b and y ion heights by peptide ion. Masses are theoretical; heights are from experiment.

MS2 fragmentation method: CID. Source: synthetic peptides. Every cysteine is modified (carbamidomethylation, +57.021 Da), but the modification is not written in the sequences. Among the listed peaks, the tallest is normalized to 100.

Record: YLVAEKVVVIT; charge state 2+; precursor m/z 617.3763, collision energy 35
    233.150 18 = y_2
    277.155 21 = b_2
    332.218 8 = y_3
    376.223 10 = b_3
    394.250 1 = y_7^2
    402.237 1 = b_7^2
    431.286 3 = y_4
    447.260 5 = b_4
    451.771 4 = b_8^2
    479.303 2 = y_9^2
    501.305 43 = b_9^2
    530.355 1 = y_5
    535.845 1 = y_10^2
    557.847 100 = b_10^2
    576.303 16 = b_5
    658.450 5 = y_6
    704.398 3 = b_6
    787.492 10 = y_7
    803.466 8 = b_7
    858.529 22 = y_8
    902.535 42 = b_8
    957.598 30 = y_9
    1001.603 92 = b_9
    1070.682 1 = y_10
    1114.687 14 = b_10

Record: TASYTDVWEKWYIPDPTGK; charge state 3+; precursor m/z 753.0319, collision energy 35
    260.124 1 = b_3
    305.182 1 = y_3
    307.661 5 = y_6^2
    364.203 6 = y_7^2
    402.235 12 = y_4
    423.187 1 = b_4
    517.262 1 = y_5
    524.235 1 = b_5
    591.277 4 = b_10^2
    602.822 4 = y_10^2
    614.314 85 = y_6
    639.262 3 = b_6
    667.343 3 = y_11^2
    684.317 13 = b_11^2
    727.398 30 = y_7
    738.330 5 = b_7
    760.383 2 = y_12^2
    765.849 15 = b_12^2
    809.917 4 = y_13^2
    822.391 30 = b_13^2
    867.430 6 = y_14^2
    870.917 1 = b_14^2
    890.462 22 = y_8
    917.954 19 = y_15^2
    924.410 2 = b_8
    928.430 2 = b_15^2
    976.957 1 = b_16^2
    999.486 13 = y_16^2
    1027.481 1 = b_17^2
    1043.002 100 = y_17^2
    1053.452 3 = b_9
    1055.991 1 = b_18^2
    1076.541 3 = y_9
    1078.520 3 = y_18^2
    1181.547 8 = b_10
    1204.636 1 = y_10
    1333.679 1 = y_11
    1367.627 3 = b_11
    1530.690 2 = b_12
    1643.774 2 = b_13

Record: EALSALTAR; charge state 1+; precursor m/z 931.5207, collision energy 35
    314.171 3 = b_3
    347.204 2 = y_3
    401.203 2 = b_4
    460.288 5 = y_4
    472.240 9 = b_5
    531.325 8 = y_5
    585.324 6 = b_6
    618.357 8 = y_6
    686.372 5 = b_7
    731.441 6 = y_7
    757.409 5 = b_8
    802.478 100 = y_8

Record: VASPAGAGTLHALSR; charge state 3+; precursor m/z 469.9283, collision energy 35
    171.113 8 = b_2
    175.119 1 = y_1
    188.121 1 = y_3^2
    258.145 7 = b_3
    262.151 1 = y_2
    292.169 1 = y_5^2
    348.711 1 = y_6^2
    355.198 1 = b_4
    375.235 1 = y_3
    399.235 1 = y_7^2
    426.235 1 = b_5
    427.746 2 = y_8^2
    446.272 2 = y_4
    463.264 1 = y_9^2
    481.756 1 = b_11^2
    483.256 1 = b_6
    491.775 9 = y_10^2
    517.275 1 = b_12^2
    527.294 9 = y_11^2
    554.293 1 = b_7
    573.817 1 = b_13^2
    575.820 33 = y_12^2
    583.331 1 = y_5
    611.315 1 = b_8
    617.333 1 = b_14^2
    619.336 100 = y_13^2
    654.855 12 = y_14^2
    696.415 1 = y_6
    712.362 1 = b_9
    797.463 1 = y_7
    825.446 1 = b_10
    854.484 1 = y_8
    925.521 1 = y_9
    962.505 1 = b_11
    982.543 1 = y_10
    1033.542 1 = b_12
    1053.580 1 = y_11

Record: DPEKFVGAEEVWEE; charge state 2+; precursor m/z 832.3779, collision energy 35
    277.103 5 = y_2
    342.130 4 = b_3
    387.195 1 = b_7^2
    463.182 31 = y_3
    470.225 10 = b_4
    487.235 2 = b_9^2
    551.756 3 = b_10^2
    562.251 8 = y_4
    601.290 11 = b_11^2
    617.293 17 = b_5
    661.817 1 = y_11^2
    691.293 20 = y_5
    694.330 21 = b_12^2
    716.361 100 = b_6
    726.338 5 = y_12^2
    758.851 48 = b_13^2
    773.383 20 = b_7
    774.864 14 = y_13^2
    820.336 11 = y_6
    844.420 36 = b_8
    891.373 8 = y_7
    948.395 66 = y_8
    973.463 42 = b_9
    1047.463 21 = y_9
    1102.505 21 = b_10
    1194.531 10 = y_10
    1201.573 100 = b_11
    1322.626 3 = y_11
    1387.653 44 = b_12
    1451.669 1 = y_12
    1516.695 2 = b_13
    1548.722 1 = y_13

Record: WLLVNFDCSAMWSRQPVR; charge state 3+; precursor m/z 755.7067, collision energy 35
    250.153 1 = y_4^2
    274.187 1 = y_2
    300.171 9 = b_2
    328.204 1 = y_5^2
    371.240 1 = y_3
    413.255 8 = b_3
    464.759 1 = y_7^2
    499.299 1 = y_4
    512.323 4 = b_4
    530.279 1 = y_8^2
    565.798 1 = y_9^2
    609.314 4 = y_10^2
    626.366 2 = b_5
    655.400 2 = y_5
    689.329 8 = y_11^2
    742.432 1 = y_6
    746.843 19 = y_12^2
    773.434 1 = b_6
    820.377 5 = y_13^2
    877.398 46 = y_14^2
    883.911 1 = b_14^2
    926.933 47 = y_15^2
    928.511 20 = y_7
    947.940 13 = b_15^2
    983.475 100 = y_16^2
    996.466 1 = b_16^2
    1040.017 8 = y_17^2
    1046.001 1 = b_17^2
    1048.492 1 = b_8
    1059.552 1 = y_8
    1130.589 1 = y_9
    1135.524 1 = b_9
    1206.561 1 = b_10
    1337.602 1 = b_11
    1610.713 1 = b_13

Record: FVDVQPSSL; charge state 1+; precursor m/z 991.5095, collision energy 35
    306.166 1 = y_3
    362.171 19 = b_3
    403.219 48 = y_4
    461.239 23 = b_4
    531.277 24 = y_5
    589.298 100 = b_5
    630.346 4 = y_6
    686.351 5 = b_6
    745.373 8 = y_7
    773.383 12 = b_7
    844.441 1 = y_8
    860.415 40 = b_8

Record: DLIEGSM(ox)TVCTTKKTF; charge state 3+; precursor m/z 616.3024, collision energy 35
    198.118 1 = y_3^2
    229.118 18 = b_2
    262.166 1 = y_4^2
    267.134 2 = y_2
    312.689 1 = y_5^2
    342.202 12 = b_3
    363.213 1 = y_6^2
    395.229 1 = y_3
    443.229 3 = y_7^2
    471.245 7 = b_4
    492.763 1 = y_8^2
    523.324 1 = y_4
    528.266 3 = b_5
    543.287 3 = y_9^2
    616.804 1 = y_10^2
    624.372 1 = y_5
    660.320 8 = y_11^2
    688.831 44 = y_12^2
    725.419 1 = y_6
    753.352 100 = y_13^2
    762.334 1 = b_7
    790.887 1 = b_14^2
    809.894 91 = y_14^2
    841.410 2 = b_15^2
    863.382 1 = b_8
    866.436 1 = y_15^2
    885.450 1 = y_7
    962.450 1 = b_9
    984.518 1 = y_8
    1085.566 1 = y_9
    1122.481 1 = b_10
    1223.528 1 = b_11
    1232.601 1 = y_10
    1324.576 1 = b_12
    1452.671 1 = b_13

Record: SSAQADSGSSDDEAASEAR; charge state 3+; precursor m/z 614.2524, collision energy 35
    175.071 2 = b_2
    175.119 2 = y_1
    231.619 2 = y_4^2
    246.108 18 = b_3
    246.156 18 = y_2
    302.656 8 = y_6^2
    367.177 1 = y_7^2
    374.167 20 = b_4
    375.199 21 = y_3
    445.204 11 = b_5
    462.231 92 = y_4
    525.720 10 = y_10^2
    533.268 100 = y_5
    560.231 29 = b_6
    569.236 10 = y_11^2
    597.747 16 = y_12^2
    604.305 78 = y_6
    641.263 33 = y_13^2
    647.263 8 = b_7
    698.777 28 = y_14^2
    704.285 19 = b_8
    733.348 16 = y_7
    734.295 49 = y_15^2
    791.317 1 = b_9
    798.324 22 = y_16^2
    833.843 45 = y_17^2
    848.374 11 = y_8
    877.359 5 = y_18^2
    993.376 3 = b_11
    1050.433 1 = y_10
    1108.402 1 = b_12
    1137.465 1 = y_11
    1237.445 2 = b_13
    1308.482 1 = b_14

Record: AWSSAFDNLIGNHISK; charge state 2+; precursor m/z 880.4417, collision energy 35
    258.124 5 = b_2
    345.156 3 = b_3
    347.229 8 = y_3
    432.188 1 = b_4
    441.264 2 = y_8^2
    484.288 9 = y_4
    498.285 5 = y_9^2
    503.225 7 = b_5
    555.799 3 = y_10^2
    598.331 10 = y_5
    629.333 4 = y_11^2
    650.293 7 = b_6
    655.352 100 = y_6
    708.367 20 = y_13^2
    751.884 49 = y_14^2
    763.873 7 = b_14^2
    765.320 20 = b_7
    768.436 51 = y_7
    844.923 9 = y_15^2
    992.447 28 = b_9
    995.563 58 = y_9
    1105.531 22 = b_10
    1110.590 52 = y_10
    1162.553 2 = b_11
    1257.659 67 = y_11
    1276.596 3 = b_12
    1328.696 22 = y_12
    1413.655 14 = b_13
    1415.728 13 = y_13
    1502.760 17 = y_14
    1526.739 32 = b_14
    1613.771 9 = b_15